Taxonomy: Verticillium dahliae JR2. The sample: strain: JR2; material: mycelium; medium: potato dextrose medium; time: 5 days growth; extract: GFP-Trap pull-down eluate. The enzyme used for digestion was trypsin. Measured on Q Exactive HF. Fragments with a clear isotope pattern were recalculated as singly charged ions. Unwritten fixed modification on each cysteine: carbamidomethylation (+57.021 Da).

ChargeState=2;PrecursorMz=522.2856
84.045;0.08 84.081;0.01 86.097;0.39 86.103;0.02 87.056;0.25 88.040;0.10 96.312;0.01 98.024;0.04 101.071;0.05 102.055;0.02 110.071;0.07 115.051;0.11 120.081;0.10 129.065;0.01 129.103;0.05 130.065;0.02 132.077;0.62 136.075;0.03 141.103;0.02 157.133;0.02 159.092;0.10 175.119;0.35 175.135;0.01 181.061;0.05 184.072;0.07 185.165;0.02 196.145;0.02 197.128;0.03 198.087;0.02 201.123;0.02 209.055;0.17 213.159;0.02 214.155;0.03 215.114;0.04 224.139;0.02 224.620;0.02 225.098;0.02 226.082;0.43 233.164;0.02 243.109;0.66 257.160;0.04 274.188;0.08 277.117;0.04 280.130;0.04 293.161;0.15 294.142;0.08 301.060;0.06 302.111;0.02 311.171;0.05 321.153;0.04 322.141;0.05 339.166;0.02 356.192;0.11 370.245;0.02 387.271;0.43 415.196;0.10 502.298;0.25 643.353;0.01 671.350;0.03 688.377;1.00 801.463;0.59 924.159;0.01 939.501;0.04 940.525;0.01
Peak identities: y5 = 688.377, b2 = 243.109, y6 = 801.463, b2-NH3 = 226.082, y3 = 387.271, L/I immonium = 86.097, y1 = 175.119, a1 = 87.056, y4 = 502.298, b3 = 356.192, W immonium = 159.092, D immonium = 88.040, int. IWD = 415.196, Q-NH3 immonium = 84.045, y2 = 274.188, Q immonium = 101.071, a2 = 215.114, y2-NH3 = 257.160, y5-NH3 = 671.350, int. WD = 302.111, int. LV = 213.159, b3-NH3 = 339.166, b2-H2O = 225.098, y3-NH3 = 370.245, int. LV-CO = 185.165
Possible identities:
#1 NQIWDLVR	0.99
Modified residues: none
Formula: C47H74N14O13
Precursor mass error: +0.6 ppm
Share of listed intensity explained: 70%
Cleavages seen: 6 of 7
Order taken from the database: N1-Q2